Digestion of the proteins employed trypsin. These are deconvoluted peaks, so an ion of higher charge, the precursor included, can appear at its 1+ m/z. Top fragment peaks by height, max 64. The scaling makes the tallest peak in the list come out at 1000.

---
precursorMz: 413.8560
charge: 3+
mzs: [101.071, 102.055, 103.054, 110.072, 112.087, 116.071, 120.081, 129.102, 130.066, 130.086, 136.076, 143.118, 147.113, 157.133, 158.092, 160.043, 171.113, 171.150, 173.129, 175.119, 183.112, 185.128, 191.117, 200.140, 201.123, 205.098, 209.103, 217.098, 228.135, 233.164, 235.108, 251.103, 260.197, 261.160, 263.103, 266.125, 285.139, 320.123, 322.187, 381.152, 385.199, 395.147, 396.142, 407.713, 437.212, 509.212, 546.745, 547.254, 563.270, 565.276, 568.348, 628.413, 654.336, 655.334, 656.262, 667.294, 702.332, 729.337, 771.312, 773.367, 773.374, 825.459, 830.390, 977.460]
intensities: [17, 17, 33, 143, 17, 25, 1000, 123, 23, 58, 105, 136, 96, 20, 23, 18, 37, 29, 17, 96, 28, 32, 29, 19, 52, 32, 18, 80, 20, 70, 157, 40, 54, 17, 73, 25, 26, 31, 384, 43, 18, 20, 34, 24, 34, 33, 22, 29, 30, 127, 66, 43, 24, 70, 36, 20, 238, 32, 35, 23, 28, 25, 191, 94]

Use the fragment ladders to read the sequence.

The neutral mass calculated from the precursor m/z 413.8560 and charge 3+ is 1238.546 Da.

The y ions, taken from the C-terminus, build up from water plus a proton (19.018):
y1 175.119: +156.101 = R
y2 322.187: +147.068 = F
y3 437.212: +115.025 = D
y4 565.276: +128.064 = Q
y5 702.332: +137.056 = H
y6 773.367: +71.035 = A
y7 830.390: +57.023 = G
y8 977.460: +147.070 = F
Delta (MH+ - last y): 262.09 = possibly D + F, or M + M

So far the sequence reads <gap 262.09>FGAHQDFR, with masses in place of the unread parts.

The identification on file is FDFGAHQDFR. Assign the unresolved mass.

262.09 Da is FD, whose residues add up to 262.095.
Peptide mass: 1238.547 Da (calculated).

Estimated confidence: secure, 99%
Labelled peaks: 175.12: y1, 322.19: y2, 437.21: y3, 565.28: y4, 702.33: y5, 773.37: y6, 830.39: y7, 977.46: y8, 546.75: y9++, 263.10: b2, 158.09: y1-NH3, 235.11: a2, 205.10: internal-FG, 209.10: internal-AH, 266.13: internal-HQ, 320.12: internal-DFG, 381.15: internal-HQD, 101.07: imm. Q, 110.07: imm. H, 112.09: imm. R-NH3, 120.08: imm. F